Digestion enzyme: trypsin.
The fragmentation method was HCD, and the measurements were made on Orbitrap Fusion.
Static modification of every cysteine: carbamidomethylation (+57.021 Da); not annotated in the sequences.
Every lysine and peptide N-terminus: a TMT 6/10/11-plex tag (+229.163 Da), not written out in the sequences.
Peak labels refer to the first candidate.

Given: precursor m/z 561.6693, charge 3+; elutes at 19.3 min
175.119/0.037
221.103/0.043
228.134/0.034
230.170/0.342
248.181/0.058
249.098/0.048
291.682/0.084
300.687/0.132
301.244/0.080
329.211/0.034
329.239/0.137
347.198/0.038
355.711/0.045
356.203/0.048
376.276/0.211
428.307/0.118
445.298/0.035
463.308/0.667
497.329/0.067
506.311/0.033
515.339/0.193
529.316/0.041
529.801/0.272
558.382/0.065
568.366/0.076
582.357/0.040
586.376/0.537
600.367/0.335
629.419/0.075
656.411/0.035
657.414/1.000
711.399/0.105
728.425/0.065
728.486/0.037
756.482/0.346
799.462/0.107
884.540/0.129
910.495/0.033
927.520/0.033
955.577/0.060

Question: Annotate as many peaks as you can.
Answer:
y1	376.276
y2	463.308
y3	600.367
y3 2+	300.687
y4	728.425
y5	799.462
y6	927.520
b1	329.239
b2	428.307
b3	515.339
b4	586.376
b5	657.414
b6	756.482
b7	884.540
b8	955.577
y2-H2O	445.298
y3-H2O	582.357
y3-H2O 2+	291.682
y4-NH3	711.399
y4-H2O 2+	355.711
y4-NH3 2+	356.203
y6-NH3	910.495
b3-H2O	497.329
b4-H2O	568.366
a1	301.244
a4	558.382
a5	629.419
a6	728.486
VQ internal	228.134
cleaved tag	230.170

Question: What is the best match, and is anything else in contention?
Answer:
1. VVSAAVQAQHSK	secure

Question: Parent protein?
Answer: Rab3 GTPase-activating protein non-catalytic subunit (Rab3gap2, Q5U1Z0), residues 1218 to 1229 (not unique: other genes encoding it, 1).

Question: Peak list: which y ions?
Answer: y1, y2, y3, y4, y5 and y6.